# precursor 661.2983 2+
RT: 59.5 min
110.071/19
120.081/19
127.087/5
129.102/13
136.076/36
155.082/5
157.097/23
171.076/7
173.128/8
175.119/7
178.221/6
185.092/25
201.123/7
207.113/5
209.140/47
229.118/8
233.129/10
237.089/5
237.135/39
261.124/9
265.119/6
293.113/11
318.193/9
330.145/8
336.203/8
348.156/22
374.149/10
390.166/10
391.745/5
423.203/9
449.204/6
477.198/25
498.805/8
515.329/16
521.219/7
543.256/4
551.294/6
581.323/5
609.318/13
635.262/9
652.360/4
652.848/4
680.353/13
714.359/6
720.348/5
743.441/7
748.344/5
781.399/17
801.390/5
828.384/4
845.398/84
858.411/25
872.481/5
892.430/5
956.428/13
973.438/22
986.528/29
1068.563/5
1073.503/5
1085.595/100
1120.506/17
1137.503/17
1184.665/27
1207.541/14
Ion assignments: 237.089 y2, 374.149 y3, 521.219 y4, 635.262 y5, 748.344 y6, 845.398 y7, 423.203 y7 2+, 1137.503 y9, 185.092 b2, 348.156 b3, 477.198 b4, 543.256 b9 2+, 781.399 y7-CH4SO, 956.428 y8-H2O, 1073.503 y9-CH4SO, 330.145 b3-H2O, 157.097 a2, 449.204 a4, 390.166 int. PYE, 609.318 int. PLNFH, 680.353 int. PLNFHA, 110.071 imm H, 120.081 imm F, 136.076 imm Y
Matches:
1) SPYEPLNFHAM(ox): 99%
Modified residues: oxidation on M11
Formula: C60H84N14O18S
Intensity explained: 43%
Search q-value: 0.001
Protein: Clusterin (CLU, P10909)
Residues: 233-243
Taxon: Homo sapiens
Observed mass: 1320.582 Da
Residues whose order the peaks leave open: S1-P2, A10-M11
Likely co-fragmented peptide: HVVNEIDNILR, 2+, precursor 661.37. Ions: 175.119 y1, 237.135 b2, 336.203 b3, 515.329 y4, 743.441 y6, 872.481 y7, 986.528 y8, 1085.595 y9, 1184.665 y10

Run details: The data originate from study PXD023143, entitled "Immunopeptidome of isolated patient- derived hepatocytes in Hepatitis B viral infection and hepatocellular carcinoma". Derived from Homo sapiens. The sample: extract: HLA-I bound peptides (immunoprecipitation). Protease digestion: not performed. Mass spectrometer Orbitrap Fusion Lumos, fragmentation HCD.